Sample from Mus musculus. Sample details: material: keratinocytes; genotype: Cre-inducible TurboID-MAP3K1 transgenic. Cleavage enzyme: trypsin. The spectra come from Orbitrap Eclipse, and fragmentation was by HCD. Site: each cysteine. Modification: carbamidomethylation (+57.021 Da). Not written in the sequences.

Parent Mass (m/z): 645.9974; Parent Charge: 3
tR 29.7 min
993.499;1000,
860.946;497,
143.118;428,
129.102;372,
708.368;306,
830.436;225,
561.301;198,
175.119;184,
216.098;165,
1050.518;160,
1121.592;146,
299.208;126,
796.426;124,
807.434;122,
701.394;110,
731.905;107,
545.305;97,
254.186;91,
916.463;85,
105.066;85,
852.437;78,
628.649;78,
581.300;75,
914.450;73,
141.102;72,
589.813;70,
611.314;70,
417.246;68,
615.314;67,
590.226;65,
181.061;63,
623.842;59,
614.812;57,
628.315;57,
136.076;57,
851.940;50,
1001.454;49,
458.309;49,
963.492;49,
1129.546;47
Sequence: SQEELREEKVYQLER
Est. probability: 99%
Modifications: none | Molecular formula: C82H134N24O30 | Calculated monoisotopic mass: 1934.9698 Da | Explained intensity: 37% | Backbone bonds with an ion: 9 of 14 | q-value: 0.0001 | Species: Mus musculus | Neutral mass: 1934.970 Da | Order not shown by the fragments: S1-Q2, L5-E8, L13-E14
Interpreted peaks:
993.499;1000 [n/a],
860.946;497 [y13++],
143.118;428 [n/a],
129.102;372 [n/a],
708.368;306 [y5],
830.436;225 [n/a],
561.301;198 [n/a],
175.119;184 [y1],
216.098;165 [b2],
1050.518;160 [n/a],
1121.592;146 [n/a],
299.208;126 [n/a],
796.426;124 [y12++],
807.434;122 [y6],
701.394;110 [n/a],
731.905;107 [y11++],
545.305;97 [y4],
254.186;91 [n/a],
916.463;85 [y14-NH3++],
105.066;85 [n/a],
852.437;78 [y13-NH3++],
628.649;78 [n/a],
581.300;75 [n/a],
914.450;73 [n/a],
141.102;72 [n/a],
589.813;70 [n/a],
611.314;70 [n/a],
417.246;68 [y3],
615.314;67 [b10++ 13C],
590.226;65 [n/a],
181.061;63 [n/a],
623.842;59 [n/a],
614.812;57 [b10++],
628.315;57 [n/a],
136.076;57 [Imm-Y],
851.940;50 [y13-H2O++],
1001.454;49 [b8],
458.309;49 [n/a],
963.492;49 [n/a],
1129.546;47 [b9]